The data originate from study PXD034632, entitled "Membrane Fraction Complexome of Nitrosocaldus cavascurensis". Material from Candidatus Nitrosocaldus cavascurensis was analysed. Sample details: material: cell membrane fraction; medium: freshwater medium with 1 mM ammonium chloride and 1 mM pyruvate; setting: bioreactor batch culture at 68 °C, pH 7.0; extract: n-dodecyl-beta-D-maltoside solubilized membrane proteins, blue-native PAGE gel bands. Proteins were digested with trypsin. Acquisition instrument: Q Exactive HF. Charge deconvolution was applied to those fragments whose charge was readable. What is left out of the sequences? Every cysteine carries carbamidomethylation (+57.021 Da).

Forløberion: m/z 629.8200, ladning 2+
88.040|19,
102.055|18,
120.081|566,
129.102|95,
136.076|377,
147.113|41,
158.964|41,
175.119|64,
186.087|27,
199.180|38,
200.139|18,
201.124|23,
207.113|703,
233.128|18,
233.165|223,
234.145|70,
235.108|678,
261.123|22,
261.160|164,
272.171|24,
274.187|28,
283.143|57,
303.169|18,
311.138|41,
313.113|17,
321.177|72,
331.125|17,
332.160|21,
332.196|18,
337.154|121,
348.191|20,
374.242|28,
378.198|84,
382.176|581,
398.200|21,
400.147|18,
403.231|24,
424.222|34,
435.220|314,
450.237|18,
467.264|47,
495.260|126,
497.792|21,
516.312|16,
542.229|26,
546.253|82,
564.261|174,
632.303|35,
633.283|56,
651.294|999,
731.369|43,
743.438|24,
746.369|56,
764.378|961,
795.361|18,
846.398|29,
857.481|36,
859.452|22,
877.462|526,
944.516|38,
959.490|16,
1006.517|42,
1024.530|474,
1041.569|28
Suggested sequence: AYFLISEGGSSK
Certainty: 0.99
Alternatives: none
PTMs: none
Elemental formula: C57H87N13O19
Precursor mass error: +1.1 ppm
Share of listed intensity explained: 90%
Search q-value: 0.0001
Protein's organism: Candidatus Nitrosocaldus
Residues the ladder does not order: A1-Y2
Peak annotations:
88.040|19 <n/a>,
102.055|18 <Imm-E>,
120.081|566 <Imm-F>,
129.102|95 <y1-H2O>,
136.076|377 <Imm-Y>,
147.113|41 <y1>,
158.964|41 <n/a>,
175.119|64 <n/a>,
186.087|27 <n/a>,
199.180|38 <n/a>,
200.139|18 <n/a>,
201.124|23 <internal IS>,
207.113|703 <a2>,
233.128|18 <n/a>,
233.165|223 <internal FL-CO>,
234.145|70 <y2>,
235.108|678 <b2>,
261.123|22 <n/a>,
261.160|164 <internal FL>,
272.171|24 <n/a>,
274.187|28 <n/a>,
283.143|57 <internal YF-CO>,
303.169|18 <y3-H2O>,
311.138|41 <internal YF>,
313.113|17 <n/a>,
321.177|72 <y3>,
331.125|17 <internal SEGG>,
332.160|21 <n/a>,
332.196|18 <n/a>,
337.154|121 <n/a>,
348.191|20 <n/a>,
374.242|28 <internal FLI>,
378.198|84 <y4>,
382.176|581 <b3>,
398.200|21 <n/a>,
400.147|18 <n/a>,
403.231|24 <n/a>,
424.222|34 <internal YFL>,
435.220|314 <y5>,
450.237|18 <n/a>,
467.264|47 <a4>,
495.260|126 <b4>,
497.792|21 <n/a>,
516.312|16 <n/a>,
542.229|26 <n/a>,
546.253|82 <y6-H2O>,
564.261|174 <y6>,
632.303|35 <n/a>,
633.283|56 <y7-H2O>,
651.294|999 <y7>,
731.369|43 <n/a>,
743.438|24 <n/a>,
746.369|56 <y8-H2O>,
764.378|961 <y8>,
795.361|18 <n/a>,
846.398|29 <n/a>,
857.481|36 <n/a>,
859.452|22 <y9-H2O>,
877.462|526 <y9>,
944.516|38 <n/a>,
959.490|16 <n/a>,
1006.517|42 <y10-H2O>,
1024.530|474 <y10>,
1041.569|28 <n/a>